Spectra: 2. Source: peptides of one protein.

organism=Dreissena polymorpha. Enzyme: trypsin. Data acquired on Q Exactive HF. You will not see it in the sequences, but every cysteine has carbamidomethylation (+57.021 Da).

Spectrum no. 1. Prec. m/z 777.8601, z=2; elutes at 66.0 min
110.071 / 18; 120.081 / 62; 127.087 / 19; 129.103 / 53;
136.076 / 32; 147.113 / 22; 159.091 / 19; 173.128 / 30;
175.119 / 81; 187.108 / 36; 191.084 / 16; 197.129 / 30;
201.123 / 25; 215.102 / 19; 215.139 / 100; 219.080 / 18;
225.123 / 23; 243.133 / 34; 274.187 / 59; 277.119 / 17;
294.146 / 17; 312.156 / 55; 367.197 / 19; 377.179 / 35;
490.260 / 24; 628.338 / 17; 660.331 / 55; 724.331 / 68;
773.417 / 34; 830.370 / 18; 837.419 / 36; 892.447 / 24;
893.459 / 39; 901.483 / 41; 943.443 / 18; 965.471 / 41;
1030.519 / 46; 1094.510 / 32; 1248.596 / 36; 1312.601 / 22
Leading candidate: ELSMEQLSM[+15.9949]LSDR
ID confidence: 99%
Fragment assignments:
175.119: y1
377.179: y3
490.260: y4
724.331: y6
837.419: y7
965.471: y8
1094.510: y9
1312.601: y11
243.133: b2
660.331: y6-CH4SO
773.417: y7-CH4SO
1030.519: y9-CH4SO
1248.596: y11-CH4SO
225.123: b2-H2O
312.156: b3-H2O
215.139: a2

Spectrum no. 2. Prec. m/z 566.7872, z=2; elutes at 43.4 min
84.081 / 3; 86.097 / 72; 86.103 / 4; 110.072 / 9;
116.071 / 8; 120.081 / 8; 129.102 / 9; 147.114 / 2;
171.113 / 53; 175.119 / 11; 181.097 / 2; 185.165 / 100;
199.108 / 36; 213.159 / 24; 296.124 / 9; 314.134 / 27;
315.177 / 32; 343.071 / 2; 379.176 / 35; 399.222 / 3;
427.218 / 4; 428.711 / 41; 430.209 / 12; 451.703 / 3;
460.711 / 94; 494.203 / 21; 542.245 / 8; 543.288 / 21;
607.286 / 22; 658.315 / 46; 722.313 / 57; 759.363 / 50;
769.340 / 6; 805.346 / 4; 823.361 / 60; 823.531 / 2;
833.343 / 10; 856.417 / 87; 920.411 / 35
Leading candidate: LVPTDLDGM[+15.9949]R
ID confidence: 99%
Fragment assignments:
175.119: y1
379.176: y3
494.203: y4
607.286: y5
722.313: y6
823.361: y7
920.411: y8
460.711: y8++
213.159: b2
315.177: y3-CH4SO
543.288: y5-CH4SO
658.315: y6-CH4SO
759.363: y7-CH4SO
805.346: y7-H2O
856.417: y8-CH4SO
428.711: y8-CH4SO++
451.703: y8-H2O++
185.165: a2
171.113: int PT-CO
181.097: int PT-H2O
199.108: int PT
296.124: int PTD-H2O
314.134: int PTD
427.218: int PTDL
542.245: int PTDLD
86.097: imm. L/I

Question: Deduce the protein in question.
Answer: Uncharacterized protein (DPMN_026950, A0A9D4RET4).

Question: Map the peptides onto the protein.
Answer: LVPTDLDGMR (151-160), ELSMEQLSMLSDR (444-456).

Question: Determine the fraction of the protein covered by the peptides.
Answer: They account for 23 of the protein's 621 residues (4%).